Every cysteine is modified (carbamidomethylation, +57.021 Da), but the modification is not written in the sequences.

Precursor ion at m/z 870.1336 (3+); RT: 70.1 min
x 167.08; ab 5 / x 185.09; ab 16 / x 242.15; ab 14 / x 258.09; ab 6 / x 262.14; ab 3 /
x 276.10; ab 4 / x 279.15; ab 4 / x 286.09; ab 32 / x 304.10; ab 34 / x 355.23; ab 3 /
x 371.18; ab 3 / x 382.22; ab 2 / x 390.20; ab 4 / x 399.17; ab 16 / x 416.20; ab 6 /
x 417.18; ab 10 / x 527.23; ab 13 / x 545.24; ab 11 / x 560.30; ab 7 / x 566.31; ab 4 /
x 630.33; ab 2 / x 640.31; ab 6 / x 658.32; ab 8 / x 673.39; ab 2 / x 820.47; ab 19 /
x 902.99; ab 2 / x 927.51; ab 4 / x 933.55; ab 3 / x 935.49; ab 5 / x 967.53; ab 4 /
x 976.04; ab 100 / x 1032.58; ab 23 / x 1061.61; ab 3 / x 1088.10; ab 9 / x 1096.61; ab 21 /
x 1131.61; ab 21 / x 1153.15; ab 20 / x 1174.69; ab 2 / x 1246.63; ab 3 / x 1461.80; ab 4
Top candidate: [Carbamyl]-EMIQLPGARPILDPVDFLGLQDK [confident, 99%]
PTMs: carbamylation on the N-terminus
Theoretical neutral mass: 2607.3731 Da
Error: +2.3 ppm
Share of listed intensity explained: 84%
Protein match: NADPH:adrenodoxin oxidoreductase, mitochondrial (FDXR, P22570)
Location: 243-265
Species: Homo sapiens
Identified fragments: 262.14 [y2], 390.20 [y3], 560.30 [y5], 673.39 [y6], 935.49 [y8], 1131.61 [y10], 566.31 [y10 2+], 1246.63 [y11], 927.51 [y17 2+], 976.04 [y18 2+], 1032.58 [y19 2+], 1096.61 [y20 2+], 1153.15 [y21 2+], 304.10 [b2], 417.18 [b3], 545.24 [b4], 658.32 [b5], 967.53 [y18-NH3 2+], 1088.10 [y20-NH3 2+], 286.09 [b2-H2O], 399.17 [b3-H2O], 527.23 [b4-H2O], 640.31 [b5-H2O], 276.10 [a2], 630.33 [a5], 242.15 [int IQ], 355.23 [int IQL], 382.22 [int PGAR]

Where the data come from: Biological source: Homo sapiens. Sample details: clinical group: histologically normal; time: fetal; material: testis; extract: SDS-PAGE gel protein fractionation; method: gel fractionation, LTQ Orbitrap Velos; fraction: 12. The digestion used trypsin. Fragmentation = HCD.